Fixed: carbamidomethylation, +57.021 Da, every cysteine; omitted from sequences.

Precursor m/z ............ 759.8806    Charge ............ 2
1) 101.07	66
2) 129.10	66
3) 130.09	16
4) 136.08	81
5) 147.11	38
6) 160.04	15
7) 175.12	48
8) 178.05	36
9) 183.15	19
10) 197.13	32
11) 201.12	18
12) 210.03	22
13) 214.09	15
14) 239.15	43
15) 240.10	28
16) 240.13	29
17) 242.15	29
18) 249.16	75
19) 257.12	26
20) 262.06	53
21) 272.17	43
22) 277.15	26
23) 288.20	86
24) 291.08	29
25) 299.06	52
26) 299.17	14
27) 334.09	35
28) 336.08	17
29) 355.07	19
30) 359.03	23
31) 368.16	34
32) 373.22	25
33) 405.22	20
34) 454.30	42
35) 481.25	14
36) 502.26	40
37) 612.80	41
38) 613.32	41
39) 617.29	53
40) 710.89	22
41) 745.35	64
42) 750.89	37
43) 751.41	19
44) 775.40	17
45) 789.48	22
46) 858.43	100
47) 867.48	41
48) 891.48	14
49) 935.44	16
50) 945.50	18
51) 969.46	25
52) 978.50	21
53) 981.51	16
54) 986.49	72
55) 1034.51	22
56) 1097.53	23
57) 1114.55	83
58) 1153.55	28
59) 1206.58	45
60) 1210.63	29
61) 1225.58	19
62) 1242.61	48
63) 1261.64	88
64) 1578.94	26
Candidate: YLQQQLQDETPR, 99%
Mods: none | Elemental formula: C65H103N19O23 | Monoisotopic mass: 1517.7474 Da | Share of listed intensity explained: 41% | Cleavages seen: 10 of 11 | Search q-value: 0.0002 | Source protein: Testis-specific serine kinase substrate (Tsks, O54887) | Location: 233-244 | Taxon: Mus musculus | Stretches of unproven order: Y1-L2
Peak identities: {"101.07": "immonium Q", "136.08": "immonium Y", "175.12": "y1", "249.16": "a2", "272.17": "y2", "277.15": "b2", "373.22": "y3", "405.22": "b3", "502.26": "y4", "612.80": "y10-H2O++", "617.29": "y5", "745.35": "y6", "858.43": "y7", "969.46": "y8-NH3", "986.49": "y8", "1097.53": "y9-NH3", "1114.55": "y9", "1225.58": "y10-NH3", "1242.61": "y10"}

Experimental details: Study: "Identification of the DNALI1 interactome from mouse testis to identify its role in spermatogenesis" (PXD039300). The analysed material came from Mus musculus. Anti-DNALI1 immunoprecipitation from mouse testis was analysed by LC-MS/MS to identify DNALI1-interacting proteins during spermatogenesis. Testis from Dnali1 knockout mice served as the negative control for the wild-type pull-down. The sample: material: testis; genotype: wild type; treatment: anti-DNALI1 immunoprecipitation; extract: anti-DNALI1 immunoprecipitate; method: Orbitrap Fusion HCD DDA. Proteolytic enzyme: trypsin. The peak lists were processed by MaxQuant, which moves fragments of known charge to their 1+ m/z.